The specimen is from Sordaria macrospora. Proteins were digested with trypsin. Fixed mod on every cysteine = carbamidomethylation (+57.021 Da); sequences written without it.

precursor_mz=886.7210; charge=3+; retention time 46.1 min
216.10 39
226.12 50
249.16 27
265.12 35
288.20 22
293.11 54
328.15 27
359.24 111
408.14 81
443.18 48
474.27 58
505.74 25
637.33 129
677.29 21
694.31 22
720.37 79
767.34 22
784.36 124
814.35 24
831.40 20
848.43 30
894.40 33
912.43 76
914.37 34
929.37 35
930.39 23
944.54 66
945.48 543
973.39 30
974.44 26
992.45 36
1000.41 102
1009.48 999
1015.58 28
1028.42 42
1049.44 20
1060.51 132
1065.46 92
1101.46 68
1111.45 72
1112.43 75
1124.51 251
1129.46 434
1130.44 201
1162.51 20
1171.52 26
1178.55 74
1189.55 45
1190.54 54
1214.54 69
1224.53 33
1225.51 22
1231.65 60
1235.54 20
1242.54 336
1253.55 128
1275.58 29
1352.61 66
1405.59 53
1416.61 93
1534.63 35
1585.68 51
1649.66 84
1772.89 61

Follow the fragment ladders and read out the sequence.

Since the precursor at m/z 886.7210 has charge 3+, its neutral mass is 2657.141 Da.

The y-ion series, read from the C-terminus, with a start of 19.018 (water plus a proton):
y2 288.20: +269.18 = a gap, perhaps L/I + R
y3 359.24: +71.04 = A
y4 474.27: +115.03 = D
y5 637.33: +163.06 = Y
y6 784.36: +147.03 = M(+15.99)
y7 912.43: +128.07 = Q
y8 1009.48: +97.05 = P
y9 1124.51: +115.03 = D
y10 1253.55: +129.04 = E
y11 1416.61: +163.06 = Y
Taking the last y ion from MH+ leaves 1241.54 = a gap that this step does not resolve

b series from the N-terminal end, starting value H+ (1.007):
b2 216.10: +215.09 = a gap, perhaps N + T, or Q + S
b ion 677.29: +461.19 = a gap that this step does not resolve
b ion 814.35: +137.06 = H
b ion 929.37: +115.02 = D
b ion 1000.41: +71.04 = A
b ion 1129.46: +129.05 = E
b ion 1242.54: +113.08 = L/I
b ion 1405.59: +163.05 = Y
b ion 1534.63: +129.04 = E
b ion 1649.66: +115.03 = D

The steps fix {215.09}{461.19}HDAELYEDPQM(ox)YDA{269.18}, where a mass stands for residues that they leave open. Each L may be isoleucine.

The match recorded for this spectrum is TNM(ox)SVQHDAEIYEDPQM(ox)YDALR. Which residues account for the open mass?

TN weighs 215.091, for the gap of 215.09.
M(ox)SVQ weighs 461.194, for the gap of 461.19.
LR weighs 269.185, for the gap of 269.18.
Peptide mass: 2657.137 Da (calculated).

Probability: 0.99
Identified fragments: 216.10 (b2), 226.12 (PQ internal), 265.12 (YE-CO internal), 288.20 (y2), 293.11 (YE internal), 359.24 (y3), 408.14 (YED internal), 474.27 (y4), 637.33 (y5), 677.29 (b6), 720.37 (y6-CH4SO), 767.34 (y6-NH3), 784.36 (y6), 814.35 (b7), 848.43 (y7-CH4SO), 894.40 (y7-H2O), 912.43 (y7), 929.37 (b8), 945.48 (y8-CH4SO), 992.45 (y8-NH3), 1000.41 (b9), 1009.48 (y8), 1060.51 (y9-CH4SO), 1065.46 (b10-CH4SO), 1101.46 (a10), 1111.45 (b10-H2O), 1112.43 (b10-NH3), 1124.51 (y9), 1129.46 (b10), 1178.55 (b11-CH4SO), 1189.55 (y10-CH4SO), 1224.53 (b11-H2O), 1225.51 (b11-NH3), 1235.54 (y10-H2O), 1242.54 (b11), 1253.55 (y10), 1352.61 (y11-CH4SO), 1405.59 (b12), 1416.61 (y11), 1534.63 (b13), 1585.68 (b14-CH4SO), 1649.66 (b14)